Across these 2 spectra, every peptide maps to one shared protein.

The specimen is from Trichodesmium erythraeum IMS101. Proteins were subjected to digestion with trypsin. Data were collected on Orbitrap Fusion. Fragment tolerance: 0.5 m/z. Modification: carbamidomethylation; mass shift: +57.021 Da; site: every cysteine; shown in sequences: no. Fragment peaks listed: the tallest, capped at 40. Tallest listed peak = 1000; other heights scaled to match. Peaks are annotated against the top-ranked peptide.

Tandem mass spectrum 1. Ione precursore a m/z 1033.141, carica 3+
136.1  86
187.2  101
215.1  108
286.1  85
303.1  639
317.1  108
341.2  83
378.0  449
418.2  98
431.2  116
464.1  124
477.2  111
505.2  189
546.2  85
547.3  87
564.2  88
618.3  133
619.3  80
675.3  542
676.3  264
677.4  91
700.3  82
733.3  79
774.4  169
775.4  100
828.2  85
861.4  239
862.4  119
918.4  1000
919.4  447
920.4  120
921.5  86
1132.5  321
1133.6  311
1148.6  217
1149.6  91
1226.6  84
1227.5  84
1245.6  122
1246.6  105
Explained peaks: 136.1 -> Imm-Y, 286.1 -> y2-17, 303.1 -> y2, 378.0 -> b3, 418.2 -> y3, 431.2 -> y8^2, 477.2 -> b4, 505.2 -> y4, 546.2 -> b5-18, 564.2 -> b5, 618.3 -> y5, 675.3 -> y6, 676.3 -> y6 M+1, 774.4 -> y7, 775.4 -> y7 M+1, 861.4 -> y8, 862.4 -> y8 M+1, 918.4 -> y9, 919.4 -> y9 M+1, 1132.5 -> y11, 1226.6 -> b11, 1245.6 -> y12, 1246.6 -> y12 M+1
Candidate sequences:
#1 DDM(ox)VSNGYTNIFSNDYLTLGSVGISDQR | 0.99

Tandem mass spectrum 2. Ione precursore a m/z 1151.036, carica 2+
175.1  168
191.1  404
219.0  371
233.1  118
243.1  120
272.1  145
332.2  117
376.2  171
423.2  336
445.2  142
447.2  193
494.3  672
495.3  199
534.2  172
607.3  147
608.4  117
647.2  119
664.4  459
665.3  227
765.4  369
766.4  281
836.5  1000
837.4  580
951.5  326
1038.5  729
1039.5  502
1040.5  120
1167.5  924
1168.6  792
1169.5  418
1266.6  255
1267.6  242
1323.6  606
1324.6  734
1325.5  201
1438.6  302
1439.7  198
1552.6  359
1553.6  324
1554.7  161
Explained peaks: 175.1 -> y1, 191.1 -> a2, 219.0 -> b2, 332.2 -> b3, 423.2 -> y3, 447.2 -> b4, 494.3 -> y4, 495.3 -> y4 M+1, 534.2 -> b5, 607.3 -> y5, 664.4 -> y6, 665.3 -> y6 M+1, 765.4 -> y7, 836.5 -> y8, 837.4 -> y8 M+1, 951.5 -> y9, 1038.5 -> y10, 1039.5 -> y10 M+1, 1167.5 -> y11, 1168.6 -> y11 M+1, 1266.6 -> y12, 1267.6 -> y12 M+1, 1323.6 -> y13, 1438.6 -> y14, 1439.7 -> y14 M+1, 1552.6 -> y15, 1553.6 -> y15 M+1
Candidate sequences:
#1 AFLDSSQNDGVESDATGIATFR | 0.99

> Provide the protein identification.
Hemolysin-type calcium-binding region (Tery_0419, Q119E3).

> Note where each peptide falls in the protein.
DDMVSNGYTNIFSNDYLTLGSVGISDQR (204-231), AFLDSSQNDGVESDATGIATFR (434-455).

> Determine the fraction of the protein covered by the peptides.
50 of 1022 residues covered (5%).